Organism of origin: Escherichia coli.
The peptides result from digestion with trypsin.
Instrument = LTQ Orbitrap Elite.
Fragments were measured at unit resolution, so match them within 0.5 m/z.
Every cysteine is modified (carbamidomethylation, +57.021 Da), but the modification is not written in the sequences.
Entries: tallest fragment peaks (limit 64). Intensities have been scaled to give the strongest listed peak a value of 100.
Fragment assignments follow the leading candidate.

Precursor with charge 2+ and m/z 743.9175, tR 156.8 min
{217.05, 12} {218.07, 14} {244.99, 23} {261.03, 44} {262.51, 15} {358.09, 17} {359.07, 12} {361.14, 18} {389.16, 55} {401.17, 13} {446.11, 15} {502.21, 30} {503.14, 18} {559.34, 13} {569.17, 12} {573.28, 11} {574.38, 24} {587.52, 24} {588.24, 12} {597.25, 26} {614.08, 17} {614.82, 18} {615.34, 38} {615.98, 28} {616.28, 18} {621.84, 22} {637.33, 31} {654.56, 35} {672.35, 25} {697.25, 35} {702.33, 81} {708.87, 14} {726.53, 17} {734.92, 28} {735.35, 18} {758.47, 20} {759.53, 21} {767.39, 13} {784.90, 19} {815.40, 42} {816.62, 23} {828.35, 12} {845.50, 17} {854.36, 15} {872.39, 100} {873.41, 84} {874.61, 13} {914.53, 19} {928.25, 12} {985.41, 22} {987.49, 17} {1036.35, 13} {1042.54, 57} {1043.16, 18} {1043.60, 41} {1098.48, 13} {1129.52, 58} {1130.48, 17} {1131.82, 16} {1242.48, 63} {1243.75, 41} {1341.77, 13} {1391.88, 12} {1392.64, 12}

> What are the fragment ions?
217.05 a2 | 244.99 b2 | 261.03 y2 | 358.09 b3 | 389.16 y3 | 502.21 b5 or y4 | 573.28 y5 | 597.25 b6-H2O | 615.34 b6 | 621.84 y12^2 | 672.35 b7 | 702.33 y6 | 734.92 precursor-H2O^2 | 767.39 b8-H2O | 815.40 y7 | 872.39 y8 | 914.53 b9 | 985.41 b10 or y9 | 1042.54 y10 | 1098.48 b11 | 1129.52 y11 | 1130.48 y11 13C | 1242.48 y12

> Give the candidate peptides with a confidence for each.
PFISGIGIEALQNK [0.99]

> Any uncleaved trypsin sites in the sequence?
The peptide contains none.

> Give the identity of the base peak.
The signal at m/z 872.39 is annotated y8: the last 8 residues (GIEALQNK), charge 1+.

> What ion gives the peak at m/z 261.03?
The ion at m/z 261.03 is y2, corresponding to the last 2 residues (NK), charge 1+.

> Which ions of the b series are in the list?
b2, b3, b6, b7, b9 and b11.